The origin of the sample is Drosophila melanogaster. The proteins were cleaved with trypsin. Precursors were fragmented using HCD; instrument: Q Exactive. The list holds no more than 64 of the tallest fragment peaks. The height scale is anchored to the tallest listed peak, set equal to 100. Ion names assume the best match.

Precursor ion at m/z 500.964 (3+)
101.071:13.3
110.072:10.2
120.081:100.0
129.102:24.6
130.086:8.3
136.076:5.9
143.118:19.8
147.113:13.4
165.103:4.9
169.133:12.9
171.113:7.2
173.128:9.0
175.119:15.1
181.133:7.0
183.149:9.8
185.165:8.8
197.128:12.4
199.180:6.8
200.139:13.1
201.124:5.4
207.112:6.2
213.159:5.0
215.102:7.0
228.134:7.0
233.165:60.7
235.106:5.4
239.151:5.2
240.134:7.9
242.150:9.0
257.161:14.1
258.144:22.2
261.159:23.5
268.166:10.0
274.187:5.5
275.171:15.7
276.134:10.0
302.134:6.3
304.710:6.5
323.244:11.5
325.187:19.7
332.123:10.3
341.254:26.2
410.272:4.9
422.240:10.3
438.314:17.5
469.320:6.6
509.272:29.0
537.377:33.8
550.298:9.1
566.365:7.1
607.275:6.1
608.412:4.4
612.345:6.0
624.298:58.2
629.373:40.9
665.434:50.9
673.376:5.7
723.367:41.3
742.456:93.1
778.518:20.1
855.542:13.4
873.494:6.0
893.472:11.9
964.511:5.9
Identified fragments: y1 147.113; y2 275.171; y3 422.240; y4 509.272; y5 624.298; y6 723.367; y8 893.472; y9 964.511; b3 341.254; b5 537.377; b6 608.412; b6^2 304.710; b7 665.434; b8 778.518; y1-H2O 129.102; y1-NH3 130.086; y2-H2O 257.161; y2-NH3 258.144; y5-NH3 607.275; b3-H2O 323.244; internal VA-CO 143.118; internal VP-CO 169.133; internal VA 171.113; internal LV-CO 185.165; internal VP 197.128; internal SF-CO 207.112; internal LV 213.159; internal VD 215.102; internal VAG 228.134; internal SF 235.106; internal AGL 242.150; internal PVA 268.166; internal FQ 276.134; internal VDS 302.134; internal PVAG 325.187; imm Q 101.071; imm F 120.081
Call: KLVPVAGLVDSFQK
Estimated confidence: very strong, 99%
Elemental formula: C70H117N17O19 | Share of listed intensity explained: 62% | Cleavages seen: 10 of 13 | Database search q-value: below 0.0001 | Taxon: Drosophila melanogaster | Residues the ladder does not order: K1-V3, P4-V5